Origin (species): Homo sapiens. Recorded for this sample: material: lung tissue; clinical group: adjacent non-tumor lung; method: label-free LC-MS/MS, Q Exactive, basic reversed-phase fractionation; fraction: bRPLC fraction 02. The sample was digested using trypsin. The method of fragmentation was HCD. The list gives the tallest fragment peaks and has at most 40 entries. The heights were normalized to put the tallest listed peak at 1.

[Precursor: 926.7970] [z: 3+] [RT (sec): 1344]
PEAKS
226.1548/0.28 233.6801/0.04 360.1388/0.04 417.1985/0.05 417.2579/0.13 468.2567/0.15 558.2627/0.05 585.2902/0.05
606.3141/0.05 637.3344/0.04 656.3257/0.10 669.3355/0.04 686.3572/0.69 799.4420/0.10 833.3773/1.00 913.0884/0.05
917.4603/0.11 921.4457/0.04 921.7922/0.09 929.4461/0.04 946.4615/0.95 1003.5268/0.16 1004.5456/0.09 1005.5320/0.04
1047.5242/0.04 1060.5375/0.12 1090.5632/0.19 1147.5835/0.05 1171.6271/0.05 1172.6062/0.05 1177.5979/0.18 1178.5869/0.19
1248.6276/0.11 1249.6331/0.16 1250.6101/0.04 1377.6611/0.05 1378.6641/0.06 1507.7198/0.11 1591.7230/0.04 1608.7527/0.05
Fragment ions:
m/z 417.2579: y3+
m/z 686.3572: y6+
m/z 799.4420: y7+
m/z 1003.5268: y9+
m/z 1090.5632: y10+
m/z 1177.5979: y11+
m/z 1248.6276: y12+
m/z 1377.6611: y13+
m/z 468.2567: b4+
m/z 833.3773: b7+
m/z 417.1985: b7++
m/z 946.4615: b8+
m/z 1171.6271: b10+
m/z 669.3355: y6-NH3+
m/z 929.4461: b8-NH3+
m/z 1250.6101: b23-H2O++
m/z 226.1548: internal PK
m/z 360.1388: internal TEE
m/z 585.2902: internal PKTEE
m/z 656.3257: internal PKTEEA
m/z 1249.6331: y12+ isotope
m/z 1378.6641: y13+ isotope
Call: RPVDSYDIPKTEEASSGFLPGDRNK - 0.99
Matched intensity: 79%
Cleavages seen: 12 of 24
Protein match: LIM domain only protein 7 (LMO7, Q8WWI1)
Protein positions: 1396-1420
Protein's organism: Homo sapiens
Measured neutral mass: 2777.369 Da